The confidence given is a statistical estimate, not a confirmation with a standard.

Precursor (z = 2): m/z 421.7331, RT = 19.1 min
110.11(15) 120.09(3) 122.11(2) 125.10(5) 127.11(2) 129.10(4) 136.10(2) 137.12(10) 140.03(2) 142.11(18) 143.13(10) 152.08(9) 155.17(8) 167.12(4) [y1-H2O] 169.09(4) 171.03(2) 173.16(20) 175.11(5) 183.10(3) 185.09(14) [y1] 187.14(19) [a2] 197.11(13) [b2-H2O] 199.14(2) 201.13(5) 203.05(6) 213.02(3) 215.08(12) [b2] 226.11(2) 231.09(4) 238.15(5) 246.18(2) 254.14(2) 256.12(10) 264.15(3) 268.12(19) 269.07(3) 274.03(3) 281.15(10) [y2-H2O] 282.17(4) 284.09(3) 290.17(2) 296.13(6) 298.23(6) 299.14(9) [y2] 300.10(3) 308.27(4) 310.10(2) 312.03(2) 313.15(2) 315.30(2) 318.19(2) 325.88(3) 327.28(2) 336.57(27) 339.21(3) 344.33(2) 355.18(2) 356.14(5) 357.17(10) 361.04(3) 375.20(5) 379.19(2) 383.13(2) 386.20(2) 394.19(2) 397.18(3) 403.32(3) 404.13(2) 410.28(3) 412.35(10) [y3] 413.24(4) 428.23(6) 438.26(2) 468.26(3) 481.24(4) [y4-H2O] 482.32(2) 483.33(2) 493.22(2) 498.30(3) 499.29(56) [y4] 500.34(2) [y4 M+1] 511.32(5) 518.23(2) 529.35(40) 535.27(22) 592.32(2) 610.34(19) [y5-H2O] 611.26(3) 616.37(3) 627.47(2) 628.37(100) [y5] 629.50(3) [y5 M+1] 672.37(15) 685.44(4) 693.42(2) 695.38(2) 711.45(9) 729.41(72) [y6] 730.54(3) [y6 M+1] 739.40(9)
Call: LTESINR(+10), probability 99%
Chemical formula: C28[13C]6H61N7[15N]4O13
Monoisotopic mass: 841.4533 Da
Precursor mass error: -2.0 ppm
Matched intensity: 43%
Backbone bonds with an ion: 6 of 6
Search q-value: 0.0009
Taxon: Homo sapiens
Neutral mass: 841.452 Da

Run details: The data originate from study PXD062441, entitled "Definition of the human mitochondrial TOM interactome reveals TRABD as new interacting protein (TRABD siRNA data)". Organism: Homo sapiens. The study maps the human mitochondrial TOM complex interactome and identifies TRABD as a new interactor. In this dataset, HEK293 cells were treated with TRABD siRNA or non-targeting siRNA, SILAC labelled, and lysates were mixed to measure the effect of TRABD knockdown on the cellular proteome, in four biological replicates with a label switch. The sample: strain: HEK293 Flp-In T-REx; material: whole cell lysate; medium: SILAC DMEM high glucose with 10% dialyzed FBS; time: 72 h after siRNA transfection; silac mix: TRABD siRNA versus non-targeting siRNA. Digestion protease: trypsin. The peptide ions were fragmented by HCD; the mass spectrometer was Orbitrap Ascend. Fragment masses are of low resolution, good to about 0.5 m/z.